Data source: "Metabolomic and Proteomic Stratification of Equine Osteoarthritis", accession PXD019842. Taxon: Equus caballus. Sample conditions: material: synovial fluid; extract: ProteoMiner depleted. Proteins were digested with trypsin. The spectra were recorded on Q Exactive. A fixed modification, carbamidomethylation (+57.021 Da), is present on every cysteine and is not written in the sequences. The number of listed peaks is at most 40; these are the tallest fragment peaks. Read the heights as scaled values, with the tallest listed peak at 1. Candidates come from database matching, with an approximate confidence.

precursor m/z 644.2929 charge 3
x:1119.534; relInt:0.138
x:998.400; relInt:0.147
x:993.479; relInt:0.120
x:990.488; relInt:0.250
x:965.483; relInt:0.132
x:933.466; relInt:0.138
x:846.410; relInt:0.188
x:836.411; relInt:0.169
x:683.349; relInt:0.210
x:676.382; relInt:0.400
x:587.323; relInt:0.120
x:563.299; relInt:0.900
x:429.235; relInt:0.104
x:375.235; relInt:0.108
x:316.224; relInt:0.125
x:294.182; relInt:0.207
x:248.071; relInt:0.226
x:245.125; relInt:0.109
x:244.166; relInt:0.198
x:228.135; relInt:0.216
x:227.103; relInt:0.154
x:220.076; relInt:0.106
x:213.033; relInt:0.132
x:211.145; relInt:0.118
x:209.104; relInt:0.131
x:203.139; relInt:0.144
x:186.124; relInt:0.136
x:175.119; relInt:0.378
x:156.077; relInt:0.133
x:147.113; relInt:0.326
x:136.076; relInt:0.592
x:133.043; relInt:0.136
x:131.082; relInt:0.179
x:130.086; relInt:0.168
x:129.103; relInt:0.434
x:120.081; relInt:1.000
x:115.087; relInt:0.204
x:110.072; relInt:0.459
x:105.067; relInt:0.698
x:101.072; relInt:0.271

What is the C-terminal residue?
It is arginine (R).

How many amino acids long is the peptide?
It has 17 residues.

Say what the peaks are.
563.299: y5
110.072: Imm-H
676.382: y6
175.119: y1
101.072: Imm-Q
990.488: y9
248.071: b2
836.411: y7
998.400: b9
1119.534: y10
933.466: y8
133.043: Imm-C(cam)
245.125: y2-NH3
375.235: y3
220.076: a2

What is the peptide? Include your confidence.
SCQLDHAEGPCLGMISR 99%

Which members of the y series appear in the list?
y1, y3, y5, y6, y7, y8, y9 and y10.

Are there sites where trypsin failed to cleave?
No, none.

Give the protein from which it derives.
Protein AMBP (AMBP, A0A5F5PEG5), residues 230 to 246.

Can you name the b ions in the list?
b2 and b9.